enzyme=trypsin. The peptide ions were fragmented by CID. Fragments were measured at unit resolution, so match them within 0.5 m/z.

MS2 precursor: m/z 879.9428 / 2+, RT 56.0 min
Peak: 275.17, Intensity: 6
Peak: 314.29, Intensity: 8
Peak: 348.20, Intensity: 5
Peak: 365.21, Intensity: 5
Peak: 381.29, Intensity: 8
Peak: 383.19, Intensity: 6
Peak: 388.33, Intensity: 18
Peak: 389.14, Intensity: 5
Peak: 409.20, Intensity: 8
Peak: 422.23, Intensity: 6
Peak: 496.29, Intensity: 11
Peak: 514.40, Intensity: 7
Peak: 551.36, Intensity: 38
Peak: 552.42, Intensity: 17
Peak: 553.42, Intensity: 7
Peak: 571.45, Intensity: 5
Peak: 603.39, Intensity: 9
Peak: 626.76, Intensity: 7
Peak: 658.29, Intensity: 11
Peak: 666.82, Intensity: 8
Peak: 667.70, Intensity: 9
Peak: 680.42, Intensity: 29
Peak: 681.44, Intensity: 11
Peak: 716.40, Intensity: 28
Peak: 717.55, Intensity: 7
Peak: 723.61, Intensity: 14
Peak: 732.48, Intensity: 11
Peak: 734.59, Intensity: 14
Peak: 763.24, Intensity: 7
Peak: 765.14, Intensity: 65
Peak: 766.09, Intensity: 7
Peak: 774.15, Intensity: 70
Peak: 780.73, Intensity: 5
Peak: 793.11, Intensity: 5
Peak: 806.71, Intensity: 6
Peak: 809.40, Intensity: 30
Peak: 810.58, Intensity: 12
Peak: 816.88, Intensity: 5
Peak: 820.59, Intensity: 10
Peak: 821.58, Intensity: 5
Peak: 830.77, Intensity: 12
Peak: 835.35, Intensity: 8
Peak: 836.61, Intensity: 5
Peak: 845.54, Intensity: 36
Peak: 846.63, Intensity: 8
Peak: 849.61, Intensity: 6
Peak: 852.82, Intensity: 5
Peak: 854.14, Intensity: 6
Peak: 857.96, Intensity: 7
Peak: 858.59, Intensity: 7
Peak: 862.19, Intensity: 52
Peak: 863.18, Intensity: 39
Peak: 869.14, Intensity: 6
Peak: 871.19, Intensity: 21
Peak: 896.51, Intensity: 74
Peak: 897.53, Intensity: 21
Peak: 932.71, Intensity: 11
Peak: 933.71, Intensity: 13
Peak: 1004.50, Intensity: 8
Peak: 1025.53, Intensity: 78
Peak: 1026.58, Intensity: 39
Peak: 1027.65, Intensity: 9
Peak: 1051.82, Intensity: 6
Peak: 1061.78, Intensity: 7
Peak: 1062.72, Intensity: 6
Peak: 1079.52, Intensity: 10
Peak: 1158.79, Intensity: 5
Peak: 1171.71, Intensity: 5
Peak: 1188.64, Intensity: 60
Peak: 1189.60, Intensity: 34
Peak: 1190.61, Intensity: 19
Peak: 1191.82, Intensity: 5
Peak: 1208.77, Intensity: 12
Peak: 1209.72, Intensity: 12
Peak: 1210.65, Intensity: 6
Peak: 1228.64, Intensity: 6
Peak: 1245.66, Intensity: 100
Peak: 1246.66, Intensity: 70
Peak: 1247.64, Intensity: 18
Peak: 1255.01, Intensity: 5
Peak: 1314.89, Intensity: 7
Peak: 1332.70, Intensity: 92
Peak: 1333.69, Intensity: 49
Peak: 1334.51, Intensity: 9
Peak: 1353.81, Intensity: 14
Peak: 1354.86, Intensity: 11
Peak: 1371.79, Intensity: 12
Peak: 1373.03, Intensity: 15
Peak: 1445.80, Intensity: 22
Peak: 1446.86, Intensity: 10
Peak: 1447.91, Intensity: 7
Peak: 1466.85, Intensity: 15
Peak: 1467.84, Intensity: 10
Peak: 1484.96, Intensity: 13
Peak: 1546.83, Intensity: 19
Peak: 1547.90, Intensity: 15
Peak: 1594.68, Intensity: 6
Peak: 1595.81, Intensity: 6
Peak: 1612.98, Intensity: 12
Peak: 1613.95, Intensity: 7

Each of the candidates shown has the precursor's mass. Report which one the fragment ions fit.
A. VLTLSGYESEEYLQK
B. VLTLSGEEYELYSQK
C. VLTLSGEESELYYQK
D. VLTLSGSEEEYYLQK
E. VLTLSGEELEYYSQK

Choice A (VLTLSGYESEEYLQK).

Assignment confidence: 0.99
What each peak is:
* 275.17 = y2
* 314.29 = b3
* 388.33 = y3
* 389.14 = y3 isotope
* 409.20 = b4-H2O
* 496.29 = b5-H2O
* 514.40 = b5
* 551.36 = y4
* 552.42 = y4 isotope
* 571.45 = b6
* 666.82 = y11^2
* 680.42 = y5
* 681.44 = y5 isotope
* 716.40 = b7-H2O
* 717.55 = b7-H2O isotope
* 723.61 = y12^2
* 734.59 = b7
* 774.15 = y13^2
* 809.40 = y6
* 810.58 = y6 isotope
* 830.77 = y14^2
* 845.54 = b8-H2O
* 846.63 = b8-H2O isotope
* 871.19 = precursor-H2O^2
* 896.51 = y7
* 897.53 = y7 isotope
* 1025.53 = y8
* 1026.58 = y8 isotope
* 1079.52 = b10
* 1188.64 = y9
* 1189.60 = y9 isotope
* 1208.77 = b11
* 1209.72 = b11 isotope
* 1228.64 = y10-NH3
* 1245.66 = y10
* 1246.66 = y10 isotope
* 1332.70 = y11
* 1333.69 = y11 isotope
* 1371.79 = b12
* 1445.80 = y12
* 1446.86 = y12 isotope
* 1466.85 = b13-H2O
* 1467.84 = b13-H2O isotope
* 1546.83 = y13
* 1547.90 = y13 isotope
* 1612.98 = b14
* 1613.95 = b14 isotope